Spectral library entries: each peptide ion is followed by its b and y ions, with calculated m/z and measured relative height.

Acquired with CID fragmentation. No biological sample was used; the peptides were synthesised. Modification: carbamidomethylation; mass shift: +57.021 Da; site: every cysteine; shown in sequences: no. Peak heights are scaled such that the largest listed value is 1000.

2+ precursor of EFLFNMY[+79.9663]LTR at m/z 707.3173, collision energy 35
276.167, 160 (y2)
277.118, 140 (b2)
382.164, 30 (y5++)
389.251, 220 (y3)
390.202, 170 (b3)
439.186, 30 (y6++)
512.720, 390 (y7++)
537.271, 140 (b4)
632.280, 940 (y4)
642.796, 280 (y9++)
651.314, 230 (b5)
763.321, 450 (y5)
782.354, 40 (b6)
877.364, 1000 (y6)
1024.432, 570 (y7)
1025.384, 240 (b7)
1137.516, 190 (y8)
1138.468, 90 (b8)
1239.516, 90 (b9)
1284.585, 80 (y9)

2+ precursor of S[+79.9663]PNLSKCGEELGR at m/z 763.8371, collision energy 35
345.224, 40 (y3)
474.267, 50 (y4)
492.185, 10 (b4)
574.790, 100 (y10++)
631.812, 530 (y11++)
660.331, 40 (y6)
680.338, 1000 (y12++)
820.362, 70 (y7)
948.457, 30 (y8)
1035.489, 80 (y9)
1148.573, 50 (y10)
1182.450, 10 (b10)

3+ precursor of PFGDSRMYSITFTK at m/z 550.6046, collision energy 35
245.128, 80 (b2)
248.160, 20 (y2)
302.150, 20 (b3)
395.229, 10 (y3)
417.177, 320 (b4)
477.711, 10 (b8++)
496.277, 30 (y4)
521.227, 20 (b9++)
609.361, 30 (y5)
617.318, 660 (y10++)
628.292, 20 (b11++)
674.832, 20 (y11++)
696.393, 30 (y6)
703.343, 1000 (y12++)
752.350, 10 (b13++)
776.877, 750 (y13++)

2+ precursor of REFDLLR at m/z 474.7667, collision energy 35
175.119, 200 (y1)
286.151, 40 (b2)
288.203, 30 (y2)
387.711, 20 (b6++)
396.716, 50 (y6++)
401.287, 1000 (y3)
433.219, 40 (b3)
516.314, 20 (y4)
548.246, 840 (b4)
661.330, 150 (b5)
663.382, 100 (y5)
774.414, 230 (b6)
792.425, 100 (y6)

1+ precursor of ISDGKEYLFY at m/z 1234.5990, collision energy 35
501.267, 90 (b5)
630.309, 140 (b6)
793.373, 320 (b7)
862.435, 20 (y6)
906.457, 790 (b8)
919.456, 140 (y7)
1034.483, 70 (y8)
1053.525, 1000 (b9)
1121.515, 20 (y9)

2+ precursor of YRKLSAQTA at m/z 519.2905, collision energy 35
191.103, 213 (y2)
281.179, 131 (b4++)
319.161, 66 (y3)
320.172, 213 (b2)
324.695, 16 (b5++)
359.708, 49 (y7++)
360.214, 66 (b6++)
390.198, 49 (y4)
424.243, 606 (b7++)
437.759, 115 (y8++)
448.267, 246 (b3)
474.767, 1000 (b8++)
477.230, 115 (y5)
561.351, 459 (b4)
590.314, 49 (y6)
648.383, 213 (b5)
718.409, 180 (y7)
719.420, 508 (b6)
847.478, 803 (b7)

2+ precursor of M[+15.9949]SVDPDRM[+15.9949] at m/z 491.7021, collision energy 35
166.053, 51 (y1)
235.075, 443 (b2)
267.621, 76 (y4++)
322.154, 51 (y2)
325.134, 25 (y5++)
334.143, 468 (b3)
374.668, 38 (y6++)
409.179, 76 (b7++)
418.184, 38 (y7++)
437.181, 139 (y3)
449.170, 544 (b4)
534.234, 937 (y4)
649.261, 1000 (y5)
661.250, 25 (b6)
748.329, 392 (y6)
817.351, 114 (b7)
835.361, 63 (y7)

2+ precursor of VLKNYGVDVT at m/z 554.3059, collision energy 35
213.160, 210 (b2)
219.134, 50 (y2)
309.684, 20 (b5++)
334.161, 160 (y3)
341.255, 50 (b3)
387.729, 30 (b7++)
433.229, 70 (y4)
445.243, 1000 (b8++)
448.230, 90 (y8++)
455.298, 260 (b4)
490.251, 120 (y5)
494.777, 920 (b9++)
504.772, 150 (y9++)
618.361, 190 (b5)
653.314, 50 (y6)
675.382, 90 (b6)
767.357, 120 (y7)
774.451, 920 (b7)
889.478, 680 (b8)
895.452, 910 (y8)
988.546, 170 (b9)
1008.536, 40 (y9)

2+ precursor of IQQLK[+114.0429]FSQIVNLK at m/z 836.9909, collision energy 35
242.150, 50 (b2)
260.197, 70 (y2)
357.729, 30 (y6++)
370.208, 210 (b3)
374.240, 330 (y3)
401.245, 10 (y7++)
436.753, 20 (b6++)
473.308, 300 (y4)
474.779, 50 (y8++)
483.293, 160 (b4)
586.392, 240 (y5)
595.848, 80 (y9++)
600.840, 20 (b9++)
650.375, 10 (b10++)
652.390, 40 (y10++)
707.396, 930 (b11++)
714.451, 200 (y6)
716.420, 220 (y11++)
725.430, 380 (b5)
763.938, 100 (b12++)
780.449, 600 (y12++)
801.483, 600 (y7)
872.499, 210 (b6)
948.551, 1000 (y8)
959.531, 100 (b7)
1087.589, 110 (b8)
1190.689, 540 (y9)
1200.674, 240 (b9)
1299.742, 380 (b10)
1303.773, 300 (y10)
1413.785, 110 (b11)
1431.832, 190 (y11)
1526.869, 90 (b12)

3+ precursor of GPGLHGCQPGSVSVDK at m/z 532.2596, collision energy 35
212.103, 20 (b3)
262.140, 20 (y2)
325.187, 30 (b4)
340.153, 20 (b7++)
361.208, 20 (y3)
394.711, 1000 (y8++)
404.182, 660 (b8++)
448.240, 120 (y4)
452.708, 160 (b9++)
458.740, 30 (y9++)
462.246, 80 (b5)
481.219, 120 (b10++)
519.267, 20 (b6)
524.735, 130 (b11++)
547.309, 140 (y5)
567.266, 40 (y11++)
574.269, 80 (b12++)
617.785, 20 (b13++)
634.341, 140 (y6)
635.796, 90 (y12++)
667.320, 20 (b14++)
679.298, 60 (b7)
691.362, 200 (y7)
692.338, 60 (y13++)
720.849, 150 (y14++)
724.833, 60 (b15++)
788.415, 910 (y8)
807.357, 480 (b8)
916.473, 10 (y9)

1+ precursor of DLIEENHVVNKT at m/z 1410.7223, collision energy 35
560.340, 10 (y5)
697.399, 60 (y6)
714.330, 20 (b6)
811.442, 70 (y7)
851.389, 550 (b7)
940.485, 70 (y8)
950.458, 1000 (b8)
1049.526, 760 (b9)
1069.527, 40 (y9)
1163.569, 390 (b10)
1182.611, 30 (y10)
1291.664, 780 (b11)
1295.695, 220 (y11)

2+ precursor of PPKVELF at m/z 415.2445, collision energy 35
166.086, 550 (y1)
211.642, 20 (b4++)
276.163, 20 (b5++)
279.170, 170 (y2)
323.208, 130 (b3)
332.705, 1000 (b6++)
366.718, 210 (y6++)
422.276, 30 (b4)
551.319, 260 (b5)
635.376, 60 (y5)
664.403, 860 (b6)
732.429, 620 (y6)

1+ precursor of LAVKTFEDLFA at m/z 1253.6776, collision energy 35
513.340, 30 (b5)
660.408, 40 (b6)
789.451, 100 (b7)
842.393, 10 (y7)
904.477, 180 (b8)
970.488, 70 (y8)
1017.562, 560 (b9)
1069.556, 50 (y9)
1164.630, 1000 (b10)